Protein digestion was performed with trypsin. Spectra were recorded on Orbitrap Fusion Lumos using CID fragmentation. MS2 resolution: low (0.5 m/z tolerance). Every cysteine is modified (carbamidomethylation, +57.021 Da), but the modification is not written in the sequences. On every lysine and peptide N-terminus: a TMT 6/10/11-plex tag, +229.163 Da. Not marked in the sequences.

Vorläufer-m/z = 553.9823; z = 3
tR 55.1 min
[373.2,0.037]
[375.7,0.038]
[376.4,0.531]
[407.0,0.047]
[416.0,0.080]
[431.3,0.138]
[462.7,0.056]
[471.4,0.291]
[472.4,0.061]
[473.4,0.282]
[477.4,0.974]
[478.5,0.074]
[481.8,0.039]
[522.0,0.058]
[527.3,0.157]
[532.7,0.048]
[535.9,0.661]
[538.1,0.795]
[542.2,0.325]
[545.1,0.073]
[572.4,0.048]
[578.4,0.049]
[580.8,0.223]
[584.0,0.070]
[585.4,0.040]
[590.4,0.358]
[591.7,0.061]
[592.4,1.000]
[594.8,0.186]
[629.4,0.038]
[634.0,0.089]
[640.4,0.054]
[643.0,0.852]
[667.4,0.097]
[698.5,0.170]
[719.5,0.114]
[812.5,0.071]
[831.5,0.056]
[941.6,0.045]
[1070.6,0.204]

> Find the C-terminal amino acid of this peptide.
Lysine, written K.

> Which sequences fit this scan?
SNPGLNEEITK [almost certain]

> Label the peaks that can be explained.
ion	m/z
y1	376.4
y2	477.4
y3	590.4
y4	719.5
y6^2+	481.8
y7^2+	538.1
b2	431.3
b4	585.4
b5	698.5
b6	812.5
b6^2+	407.0
b7	941.6
b7^2+	471.4
b8	1070.6
b8^2+	535.9
b9^2+	592.4
b10^2+	643.0
y3-H2O	572.4
y5-NH3	831.5
y5-H2O^2+	416.0
b10-H2O^2+	634.0
y2 isotope	478.5